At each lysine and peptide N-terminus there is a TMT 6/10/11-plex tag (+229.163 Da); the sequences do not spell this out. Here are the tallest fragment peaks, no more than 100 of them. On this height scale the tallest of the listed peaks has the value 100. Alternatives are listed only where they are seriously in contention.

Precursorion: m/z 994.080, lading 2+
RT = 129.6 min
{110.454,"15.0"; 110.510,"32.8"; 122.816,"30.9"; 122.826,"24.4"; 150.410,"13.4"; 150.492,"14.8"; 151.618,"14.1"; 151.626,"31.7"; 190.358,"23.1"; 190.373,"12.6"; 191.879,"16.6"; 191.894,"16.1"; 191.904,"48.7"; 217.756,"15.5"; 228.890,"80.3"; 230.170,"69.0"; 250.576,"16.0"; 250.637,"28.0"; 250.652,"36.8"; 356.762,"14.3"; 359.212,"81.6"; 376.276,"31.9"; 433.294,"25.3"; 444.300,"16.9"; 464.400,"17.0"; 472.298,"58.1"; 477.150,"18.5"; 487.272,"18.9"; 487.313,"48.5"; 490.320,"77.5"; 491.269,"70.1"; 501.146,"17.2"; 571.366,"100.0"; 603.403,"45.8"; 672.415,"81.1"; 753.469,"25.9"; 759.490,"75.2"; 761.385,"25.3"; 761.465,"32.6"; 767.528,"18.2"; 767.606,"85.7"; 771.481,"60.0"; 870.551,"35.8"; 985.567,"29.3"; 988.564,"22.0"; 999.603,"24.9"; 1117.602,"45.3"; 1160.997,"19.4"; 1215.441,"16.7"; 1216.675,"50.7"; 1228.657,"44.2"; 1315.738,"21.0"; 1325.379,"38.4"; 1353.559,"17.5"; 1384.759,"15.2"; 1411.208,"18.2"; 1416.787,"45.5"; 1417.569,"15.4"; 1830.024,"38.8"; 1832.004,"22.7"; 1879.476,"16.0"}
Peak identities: 230.17 [whole tag] | 359.21 [b_1] | 376.28 [y_1] | 433.29 [y_2] | 444.30 [a_2] | 472.30 [b_2] | 490.32 [y_3] | 571.37 [b_3] | 603.40 [y_4] | 672.42 [b_4] | 753.47 [b_5-H2O] | 759.49 [y_6] | 771.48 [b_5] | 870.55 [b_6] | 985.57 [p-NH3²⁺] | 988.56 [y_8] | 999.60 [b_7] | 1117.60 [y_9] | 1216.68 [y_10] | 1228.66 [b_9] | 1315.74 [y_11] | 1384.76 [b_11] | 1416.79 [y_12]
Best hit: ELVTVVQ[Deamidated]NDGVLGGK (near certain)
Chemical formula: C82[13C]8H153N19[15N]2O28
Bond coverage: 12 of 14
Taxon: Lacticaseibacillus rhamnosus
Measured neutral mass: 1986.145 Da

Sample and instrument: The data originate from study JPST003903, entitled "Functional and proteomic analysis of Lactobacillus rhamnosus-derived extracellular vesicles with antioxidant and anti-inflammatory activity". Organism(s): Lacticaseibacillus rhamnosus. Sample conditions: strain: BS-Pro-8 (KCTC 15876BP); material: bacterial vesicles (extracellular vesicles and cell-derived vesicles, pooled); method: TMT 6-plex, nano-LC C18, Orbitrap Exploris 480; tmt channels: extracellular vesicles and cell-derived vesicles. The digestion used trypsin. The experiment used HCD for fragmentation.